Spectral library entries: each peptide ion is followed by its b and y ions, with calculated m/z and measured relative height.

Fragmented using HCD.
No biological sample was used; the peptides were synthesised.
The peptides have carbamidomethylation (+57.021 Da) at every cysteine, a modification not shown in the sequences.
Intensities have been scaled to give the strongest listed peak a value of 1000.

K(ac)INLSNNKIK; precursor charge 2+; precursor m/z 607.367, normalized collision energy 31
(147.113;100) "y1+"
(260.197;80) "y2+"
(284.197;240) "b2+"
(388.292;30) "y3+"
(398.240;240) "b3+"
(465.772;50) "y8++"
(502.335;40) "y4+"
(511.324;90) "b4+"
(522.314;40) "y9++"
(598.356;60) "b5+"
(616.378;70) "y5+"
(703.410;330) "y6+"
(816.494;190) "y7+"
(826.442;30) "b7+"
(930.537;1000) "y8+"
(954.537;30) "b8+"
(1043.621;160) "y9+"
(1067.621;50) "b9+"

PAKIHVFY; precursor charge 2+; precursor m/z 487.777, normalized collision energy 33
(169.097;360) "b2+"
(182.081;510) "y1+"
(274.171;190) "b5++"
(283.142;70) "y4++"
(297.192;270) "b3+"
(323.705;800) "b6++"
(329.150;1000) "y2+"
(397.240;450) "b7++"
(410.276;190) "b4+"
(428.218;30) "y3+"
(439.250;30) "y7++"
(547.335;420) "b5+"
(565.277;240) "y4+"
(646.404;530) "b6+"
(793.472;80) "b7+"
(806.456;310) "y6+"
(877.493;410) "y7+"

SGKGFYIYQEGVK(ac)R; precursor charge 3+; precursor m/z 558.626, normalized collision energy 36
(137.081;40) "b3++"
(175.119;250) "y1+"
(222.650;30) "y3++"
(273.156;40) "b3+"
(320.658;30) "b6++"
(330.177;30) "b4+"
(345.224;200) "y2+"
(377.200;30) "b7++"
(444.293;90) "y3+"
(477.246;160) "b5+"
(501.314;1000) "y4+"
(630.357;960) "y5+"
(640.309;620) "b6+"
(753.393;740) "b7+"
(758.416;670) "y6+"
(916.456;70) "b8+"
(921.479;360) "y7+"

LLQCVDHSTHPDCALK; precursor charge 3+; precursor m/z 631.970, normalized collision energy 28
(147.113;140) "y1+"
(227.175;290) "b2+"
(260.197;21) "y2+"
(352.176;118) "y6++"
(355.234;86) "b3+"
(420.705;32) "y7++"
(491.265;140) "y4+"
(514.745;32) "y9++"
(583.275;269) "y10++"
(596.282;97) "b10++"
(640.788;258) "y11++"
(690.322;280) "y12++"
(702.322;43) "b12++"
(703.344;505) "y6+"
(770.338;1000) "y13++"
(817.856;204) "b14++"
(834.367;893) "y14++"
(840.403;86) "y7+"
(874.398;108) "b15++"
(890.909;333) "y15++"
(941.451;75) "y8+"
(1028.483;118) "y9+"
(1054.499;32) "b9+"
(1165.542;86) "y10+"

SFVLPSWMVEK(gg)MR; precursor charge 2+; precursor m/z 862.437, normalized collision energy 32
(175.119;40) "y1+"
(235.108;470) "b2+"
(334.176;420) "b3+"
(548.297;50) "y3+"
(639.310;130) "y9++"
(677.340;50) "y4+"
(695.852;40) "y10++"
(776.408;100) "y5+"
(907.449;140) "y6+"
(1093.528;110) "y7+"
(1180.560;130) "y8+"
(1277.613;1000) "y9+"
(1390.697;90) "y10+"

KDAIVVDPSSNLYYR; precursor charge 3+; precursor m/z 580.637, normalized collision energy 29
(175.119;130) "y1+"
(244.129;160) "b2+"
(307.668;20) "y4++"
(315.166;60) "b3+"
(338.182;230) "y2+"
(371.211;20) "b7++"
(419.737;70) "b8++"
(428.250;250) "b4+"
(500.248;780) "y8++"
(501.246;730) "y3+"
(527.319;750) "b5+"
(557.762;30) "y9++"
(614.330;260) "y4+"
(620.333;30) "b12++"
(626.387;360) "b6+"
(728.373;440) "y5+"
(741.414;1000) "b7+"
(815.405;620) "y6+"
(902.437;470) "y7+"
(925.499;100) "b9+"
(999.489;430) "y8+"
(1012.531;20) "b10+"
(1114.516;90) "y9+"
(1126.574;90) "b11+"

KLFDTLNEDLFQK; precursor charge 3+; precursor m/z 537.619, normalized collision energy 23
(147.113;220) "y1+"
(242.186;80) "b2+"
(268.166;80) "y4++"
(275.171;140) "y2+"
(303.168;60) "b5++"
(325.679;30) "y5++"
(359.710;80) "b6++"
(389.255;130) "b3+"
(390.200;60) "y6++"
(416.732;100) "b7++"
(422.240;570) "y3+"
(447.222;470) "y7++"
(481.253;130) "b8++"
(503.764;50) "y8++"
(504.282;170) "b4+"
(535.324;340) "y4+"
(538.767;100) "b9++"
(554.288;10) "y9++"
(595.309;20) "b10++"
(605.329;1000) "b5+"
(650.351;500) "y5+"
(668.843;10) "b11++"
(685.335;10) "y11++"
(718.413;470) "b6+"
(732.872;10) "b12++"
(779.393;330) "y6+"
(832.456;170) "b7+"
(893.436;540) "y7+"
(961.499;20) "b8+"
(1076.526;70) "b9+"
(1189.610;30) "b10+"

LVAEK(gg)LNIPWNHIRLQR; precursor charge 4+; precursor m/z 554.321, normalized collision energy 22
(213.160;170) "b2+"
(284.197;20) "b3+"
(407.232;190) "y9+++"
(413.239;10) "b4+"
(441.756;30) "b7++"
(498.298;70) "b8++"
(520.635;10) "y12+++"
(548.307;340) "b13+++"
(561.818;20) "y8++"
(601.348;50) "y13+++"
(610.344;980) "y9++"
(644.362;50) "y14+++"
(666.886;60) "y10++"
(668.041;1000) "y15+++"
(701.064;100) "y16+++"
(723.907;70) "y11++"
(765.415;10) "b12++"
(768.461;20) "b6+"
(780.450;50) "y12++"
(882.504;100) "b7+"
(901.518;20) "y13++"
(995.588;50) "b8+"